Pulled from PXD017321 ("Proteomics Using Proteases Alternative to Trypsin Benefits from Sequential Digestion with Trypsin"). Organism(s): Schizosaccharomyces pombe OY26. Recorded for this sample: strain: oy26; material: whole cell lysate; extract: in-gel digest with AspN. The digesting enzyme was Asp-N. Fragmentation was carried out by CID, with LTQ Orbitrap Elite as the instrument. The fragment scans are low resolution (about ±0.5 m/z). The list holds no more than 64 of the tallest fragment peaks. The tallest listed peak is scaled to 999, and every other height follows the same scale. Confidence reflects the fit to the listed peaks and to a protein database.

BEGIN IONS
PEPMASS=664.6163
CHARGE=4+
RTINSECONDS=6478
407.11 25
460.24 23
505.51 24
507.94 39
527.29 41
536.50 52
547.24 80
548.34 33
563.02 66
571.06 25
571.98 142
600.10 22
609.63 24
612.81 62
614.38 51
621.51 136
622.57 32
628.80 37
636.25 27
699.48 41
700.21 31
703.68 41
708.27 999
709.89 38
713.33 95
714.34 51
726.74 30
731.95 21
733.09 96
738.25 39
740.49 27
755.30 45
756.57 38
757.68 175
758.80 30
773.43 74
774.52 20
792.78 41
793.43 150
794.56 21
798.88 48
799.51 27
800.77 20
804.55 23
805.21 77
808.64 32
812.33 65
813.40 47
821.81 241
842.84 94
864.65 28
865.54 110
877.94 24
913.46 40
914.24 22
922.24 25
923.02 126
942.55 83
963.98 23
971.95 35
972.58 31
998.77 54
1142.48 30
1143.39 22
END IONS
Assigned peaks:
460.24 → y4
547.24 → y5
773.43 → y7
708.27 → y12++
757.68 → y13++
793.43 → y14++
614.38 → b5
713.33 → b6
1142.48 → b11
571.98 → b11++
621.51 → b12++
877.94 → b16++
733.09 → b20+++
821.81 → y15++ or b15++
548.34 → y5 isotope
714.34 → b6 isotope
774.52 → y7 isotope
1143.39 → b11 isotope
Proposed peptide: DQTRIVVDSGAVPRFIQLLSSPEK
Probability correct: 99%
Modified residues: none; Theoretical neutral mass: 2654.4392 Da; Mass error: -1.2 ppm; Share of listed intensity explained: 56%; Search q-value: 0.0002; Taxon: Schizosaccharomyces pombe; Order taken from the database: D1-I5, V7-G10, P13-I16, S21-K24